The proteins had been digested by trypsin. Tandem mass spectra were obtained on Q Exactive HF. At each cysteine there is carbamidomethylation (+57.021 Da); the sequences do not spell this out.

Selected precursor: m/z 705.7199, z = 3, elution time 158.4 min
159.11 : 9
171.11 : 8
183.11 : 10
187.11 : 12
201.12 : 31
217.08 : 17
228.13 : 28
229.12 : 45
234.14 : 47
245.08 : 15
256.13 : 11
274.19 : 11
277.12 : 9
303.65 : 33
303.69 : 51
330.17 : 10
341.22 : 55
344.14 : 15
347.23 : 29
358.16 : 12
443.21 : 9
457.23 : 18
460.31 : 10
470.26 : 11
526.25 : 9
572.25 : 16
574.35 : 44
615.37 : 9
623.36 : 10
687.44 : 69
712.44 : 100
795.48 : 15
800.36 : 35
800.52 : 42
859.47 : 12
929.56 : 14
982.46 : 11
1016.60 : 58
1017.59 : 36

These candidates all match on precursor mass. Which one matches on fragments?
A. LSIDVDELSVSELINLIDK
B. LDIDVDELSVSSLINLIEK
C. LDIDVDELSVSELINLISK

Candidate C. Compare the matched b and y ions: 1 for A, 5 for B and 11 for C.

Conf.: 0.99
Marked peaks:
  234.14 y2+
  347.23 y3+
  460.31 y4+
  574.35 y5+
  687.44 y6+
  800.52 y7+
  929.56 y8+
  1016.60 y9+
  229.12 b2+
  457.23 b4+
  800.36 b7+
  982.46 b9-H2O+
  201.12 a2+
  159.11 int(SV-CO)
  187.11 int(SV)
  217.08 int(SE)
  228.13 int(IN)
  245.08 int(DE)
  330.17 int(ELS)
  341.22 int(LIN)
  344.14 int(DID)
  443.21 int(DIDV)
  470.26 int(ELIN)